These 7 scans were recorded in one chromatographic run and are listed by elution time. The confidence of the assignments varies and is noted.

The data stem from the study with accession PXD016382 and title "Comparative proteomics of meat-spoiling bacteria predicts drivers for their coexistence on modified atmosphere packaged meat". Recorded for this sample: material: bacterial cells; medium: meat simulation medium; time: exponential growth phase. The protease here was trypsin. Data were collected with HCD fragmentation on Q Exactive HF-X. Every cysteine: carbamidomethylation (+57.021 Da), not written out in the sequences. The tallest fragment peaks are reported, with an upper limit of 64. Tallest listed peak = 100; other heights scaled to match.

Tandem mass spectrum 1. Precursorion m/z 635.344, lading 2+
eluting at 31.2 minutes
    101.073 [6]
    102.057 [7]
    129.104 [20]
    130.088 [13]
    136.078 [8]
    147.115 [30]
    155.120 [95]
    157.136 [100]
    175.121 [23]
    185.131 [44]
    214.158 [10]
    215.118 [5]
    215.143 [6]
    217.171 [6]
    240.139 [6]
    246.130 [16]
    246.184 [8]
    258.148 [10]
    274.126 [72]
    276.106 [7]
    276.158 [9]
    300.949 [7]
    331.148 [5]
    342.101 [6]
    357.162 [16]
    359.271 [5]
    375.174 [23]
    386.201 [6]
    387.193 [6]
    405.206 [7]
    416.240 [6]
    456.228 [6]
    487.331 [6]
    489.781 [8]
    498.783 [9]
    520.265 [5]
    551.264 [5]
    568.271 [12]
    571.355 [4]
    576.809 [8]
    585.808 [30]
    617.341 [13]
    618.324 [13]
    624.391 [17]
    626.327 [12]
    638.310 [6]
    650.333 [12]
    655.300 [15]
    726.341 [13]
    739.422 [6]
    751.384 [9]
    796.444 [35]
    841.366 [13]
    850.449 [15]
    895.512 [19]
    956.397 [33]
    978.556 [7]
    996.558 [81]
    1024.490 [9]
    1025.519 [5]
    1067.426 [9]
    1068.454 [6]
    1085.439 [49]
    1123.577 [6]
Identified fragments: no ion series assigned
First choice: unassigned

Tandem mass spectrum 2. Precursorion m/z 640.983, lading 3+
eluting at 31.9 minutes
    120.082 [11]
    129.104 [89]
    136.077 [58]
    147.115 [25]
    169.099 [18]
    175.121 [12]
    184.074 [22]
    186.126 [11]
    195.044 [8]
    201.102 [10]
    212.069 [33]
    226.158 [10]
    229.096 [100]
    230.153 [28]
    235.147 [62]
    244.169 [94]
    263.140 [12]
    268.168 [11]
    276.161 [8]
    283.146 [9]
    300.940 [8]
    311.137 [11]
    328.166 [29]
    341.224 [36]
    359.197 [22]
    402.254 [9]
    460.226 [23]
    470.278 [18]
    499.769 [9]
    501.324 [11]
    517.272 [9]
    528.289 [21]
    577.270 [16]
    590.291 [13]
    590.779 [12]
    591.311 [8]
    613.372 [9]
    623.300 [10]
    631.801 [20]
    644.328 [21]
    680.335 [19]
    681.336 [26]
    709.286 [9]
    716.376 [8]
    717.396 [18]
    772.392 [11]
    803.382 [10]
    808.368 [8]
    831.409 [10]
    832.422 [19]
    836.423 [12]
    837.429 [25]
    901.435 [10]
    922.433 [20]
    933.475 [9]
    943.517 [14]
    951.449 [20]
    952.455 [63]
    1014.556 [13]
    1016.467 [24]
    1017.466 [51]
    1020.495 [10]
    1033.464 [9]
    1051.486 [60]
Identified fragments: no ion series assigned
First choice: no peptide assigned

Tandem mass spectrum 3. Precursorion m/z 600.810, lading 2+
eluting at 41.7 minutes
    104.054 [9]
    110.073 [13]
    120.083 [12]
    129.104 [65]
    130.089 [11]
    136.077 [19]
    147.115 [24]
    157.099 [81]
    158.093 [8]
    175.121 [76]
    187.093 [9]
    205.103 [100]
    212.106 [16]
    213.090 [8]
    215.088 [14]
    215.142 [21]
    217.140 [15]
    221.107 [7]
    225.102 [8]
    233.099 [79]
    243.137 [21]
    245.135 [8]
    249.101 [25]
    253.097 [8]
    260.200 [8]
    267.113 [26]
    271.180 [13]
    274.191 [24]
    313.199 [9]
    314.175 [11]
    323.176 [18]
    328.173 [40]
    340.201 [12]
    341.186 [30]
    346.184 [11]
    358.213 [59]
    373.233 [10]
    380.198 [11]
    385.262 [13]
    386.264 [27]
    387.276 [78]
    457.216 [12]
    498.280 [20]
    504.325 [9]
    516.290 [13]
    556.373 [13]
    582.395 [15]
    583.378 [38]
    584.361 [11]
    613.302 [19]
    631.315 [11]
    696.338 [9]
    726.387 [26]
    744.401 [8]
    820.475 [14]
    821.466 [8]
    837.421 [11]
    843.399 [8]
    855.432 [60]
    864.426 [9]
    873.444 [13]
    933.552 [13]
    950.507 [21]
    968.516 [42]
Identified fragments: y1 at 147.12 | y3 at 358.21 | y6 at 613.30 | y7 at 726.39 | y8 at 855.43 | y9 at 968.52 | b2 at 233.10 | b3 at 346.18 | b8 at 843.40 | y1-H2O at 129.10 | y1-NH3 at 130.09 | y3-H2O at 340.20 | y3-NH3 at 341.19 | y8-H2O at 837.42 | y9-H2O at 950.51 | b2-H2O at 215.09 | b3-H2O at 328.17 | b4-H2O at 457.22 | a2 at 205.10 | immonium M at 104.05
First choice: TMIELD[Dehydrated]GTPNK
Match confidence: low, 45%
Also possible: TMIELDGT[Dehydrated]PNK, very low, 25%; TMIE[Dehydrated]LDGTPNK, very low, 20%
The fragments leave the site open.

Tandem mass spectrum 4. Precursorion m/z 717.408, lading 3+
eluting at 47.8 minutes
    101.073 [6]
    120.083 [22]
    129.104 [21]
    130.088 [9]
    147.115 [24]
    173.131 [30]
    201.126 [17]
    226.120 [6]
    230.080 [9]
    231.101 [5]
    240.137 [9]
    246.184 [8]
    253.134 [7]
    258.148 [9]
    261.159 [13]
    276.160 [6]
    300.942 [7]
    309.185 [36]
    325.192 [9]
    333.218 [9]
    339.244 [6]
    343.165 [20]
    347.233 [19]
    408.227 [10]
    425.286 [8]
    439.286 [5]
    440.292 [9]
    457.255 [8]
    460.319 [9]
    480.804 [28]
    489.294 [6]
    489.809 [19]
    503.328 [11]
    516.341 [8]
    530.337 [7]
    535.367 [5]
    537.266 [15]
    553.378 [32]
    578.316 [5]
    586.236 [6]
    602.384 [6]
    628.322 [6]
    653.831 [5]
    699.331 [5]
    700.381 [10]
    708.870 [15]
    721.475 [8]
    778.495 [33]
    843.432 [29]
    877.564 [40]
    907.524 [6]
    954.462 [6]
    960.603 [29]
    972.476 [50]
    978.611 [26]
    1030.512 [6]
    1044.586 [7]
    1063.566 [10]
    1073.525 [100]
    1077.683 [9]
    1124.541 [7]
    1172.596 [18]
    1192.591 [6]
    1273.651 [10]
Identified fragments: y1 at 147.12 | y2 at 246.18 | y3 at 347.23 | y4 at 460.32 | y8 at 843.43 | y9 at 972.48 | y10 at 1073.53 | y10^2 at 537.27 | y11 at 1172.60 | y12 at 1273.65 | b3 at 339.24 | b4 at 440.29 | b5 at 553.38 | b7 at 721.48 | b8 at 778.50 | b9 at 877.56 | b9^2 at 439.29 | b10 at 978.61 | b10^2 at 489.81 | b11 at 1077.68 | y1-H2O at 129.10 | y1-NH3 at 130.09 | y9-H2O at 954.46 | y12-H2O^2 at 628.32 | b5-H2O at 535.37 | b10-H2O at 960.60 | b10-H2O^2 at 480.80 | b11-H2O^2 at 530.34 | internal VT-CO at 173.13 | internal VT at 201.13 | internal PAG at 226.12 | internal ND at 230.08 | internal TE at 231.10 | internal GVT-H2O at 240.14 | internal GVT at 258.15 | internal PAGV at 325.19 | internal NDI at 343.17
First choice: KPITIPAGVTVTEN[Ammonia-loss]GNDITVK
Match confidence: very low, 35%
Also possible: KPITIPAGVTVTENGN[Ammonia-loss]DITVK, very low, 35%
The fragments leave the site open.

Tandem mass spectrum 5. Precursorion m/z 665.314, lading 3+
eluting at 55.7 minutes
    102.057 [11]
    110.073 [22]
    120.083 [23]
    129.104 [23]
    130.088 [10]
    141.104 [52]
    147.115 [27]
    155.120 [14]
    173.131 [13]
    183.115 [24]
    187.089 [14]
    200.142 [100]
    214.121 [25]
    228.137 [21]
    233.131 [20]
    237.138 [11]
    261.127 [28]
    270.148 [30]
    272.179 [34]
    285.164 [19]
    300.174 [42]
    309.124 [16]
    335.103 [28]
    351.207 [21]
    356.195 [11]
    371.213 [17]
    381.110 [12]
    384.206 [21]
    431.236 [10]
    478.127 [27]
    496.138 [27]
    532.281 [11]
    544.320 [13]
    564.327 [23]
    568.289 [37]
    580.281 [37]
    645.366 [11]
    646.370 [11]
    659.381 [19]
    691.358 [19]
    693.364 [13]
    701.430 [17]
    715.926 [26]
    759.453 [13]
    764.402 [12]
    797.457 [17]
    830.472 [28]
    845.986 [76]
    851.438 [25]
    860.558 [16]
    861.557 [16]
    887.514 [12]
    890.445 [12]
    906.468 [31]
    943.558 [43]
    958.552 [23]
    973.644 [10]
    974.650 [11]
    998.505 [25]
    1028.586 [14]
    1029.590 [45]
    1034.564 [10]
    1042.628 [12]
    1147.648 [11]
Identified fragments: y1 at 147.12 | y3 at 351.21 | y6 at 580.28 | y7 at 693.36 | y8 at 764.40 | y9 at 851.44 | y10 at 998.51 | y11^2 at 568.29 | y13^2 at 691.36 | y1-H2O at 129.10 | y1-NH3 at 130.09 | b4-H2O at 381.11 | b5-H2O at 496.14 | a1 at 102.06 | internal IGG at 228.14 | internal FVH at 384.21 | immonium H at 110.07 | immonium F at 120.08
First choice: EN[Ammonia-loss]GDDVFVHFSAIGGDGFK
Match confidence: moderate, 70%
Also possible: -

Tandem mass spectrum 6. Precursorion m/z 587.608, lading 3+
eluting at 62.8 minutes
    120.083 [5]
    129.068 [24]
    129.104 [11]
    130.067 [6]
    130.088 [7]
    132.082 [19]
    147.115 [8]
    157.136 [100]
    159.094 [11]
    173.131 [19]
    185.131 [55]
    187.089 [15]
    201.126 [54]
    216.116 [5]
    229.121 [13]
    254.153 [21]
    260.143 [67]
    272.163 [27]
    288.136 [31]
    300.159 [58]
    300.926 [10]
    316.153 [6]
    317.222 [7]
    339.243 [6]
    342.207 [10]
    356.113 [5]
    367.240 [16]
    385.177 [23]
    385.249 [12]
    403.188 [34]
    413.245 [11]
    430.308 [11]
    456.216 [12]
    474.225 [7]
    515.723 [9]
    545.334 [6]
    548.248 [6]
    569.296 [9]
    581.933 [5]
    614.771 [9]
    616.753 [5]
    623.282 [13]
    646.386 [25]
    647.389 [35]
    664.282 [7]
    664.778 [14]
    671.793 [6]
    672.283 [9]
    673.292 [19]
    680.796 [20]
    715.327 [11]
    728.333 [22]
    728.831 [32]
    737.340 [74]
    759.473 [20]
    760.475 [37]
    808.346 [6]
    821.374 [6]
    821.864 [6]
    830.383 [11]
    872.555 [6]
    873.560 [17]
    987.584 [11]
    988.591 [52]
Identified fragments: no ion series assigned
First choice: unknown

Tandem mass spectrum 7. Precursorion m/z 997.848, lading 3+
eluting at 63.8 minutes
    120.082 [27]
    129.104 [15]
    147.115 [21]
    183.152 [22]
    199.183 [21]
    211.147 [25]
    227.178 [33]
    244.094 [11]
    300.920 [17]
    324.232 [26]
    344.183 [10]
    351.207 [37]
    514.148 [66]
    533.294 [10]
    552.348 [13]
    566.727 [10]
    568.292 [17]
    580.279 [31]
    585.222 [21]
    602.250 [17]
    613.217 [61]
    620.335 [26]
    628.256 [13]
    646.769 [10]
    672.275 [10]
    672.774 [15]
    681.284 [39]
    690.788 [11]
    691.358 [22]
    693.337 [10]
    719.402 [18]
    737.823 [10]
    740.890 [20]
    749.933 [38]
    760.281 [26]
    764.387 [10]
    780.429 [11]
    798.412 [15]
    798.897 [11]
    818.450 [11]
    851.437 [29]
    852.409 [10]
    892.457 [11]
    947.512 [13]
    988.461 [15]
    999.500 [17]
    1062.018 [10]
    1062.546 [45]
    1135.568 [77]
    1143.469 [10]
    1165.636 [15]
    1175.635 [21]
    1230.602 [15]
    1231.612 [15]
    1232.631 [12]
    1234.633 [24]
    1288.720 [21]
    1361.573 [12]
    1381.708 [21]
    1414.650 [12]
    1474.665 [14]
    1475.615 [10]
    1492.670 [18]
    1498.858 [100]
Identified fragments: y1 at 147.12 | y5 at 533.29 | y6 at 620.34 | y7 at 719.40 | y9 at 947.51 | y10 at 1062.55 | y11 at 1175.64 | y12 at 1288.72 | y14 at 1498.86 | y14^2 at 749.93 | b5 at 628.26 | b12^2 at 646.77 | b14 at 1492.67 | y1-H2O at 129.10 | b10-H2O^2 at 566.73 | b11-H2O^2 at 602.25 | b13-H2O at 1361.57 | b13-H2O^2 at 681.28 | b14-H2O at 1474.67 | b14-NH3 at 1475.62 | b14-H2O^2 at 737.82 | internal IPI at 324.23 | internal PILLD at 552.35
First choice: TNM[Oxidation]QHYGNTSAASIPILLDEVVSSGELK with an M+1 precursor
Match confidence: high, 85%
Also possible: -
Formula: C128H208N34O46S
Monoisotopic mass: 2989.4703 Da
Bonds covered: 11 of 27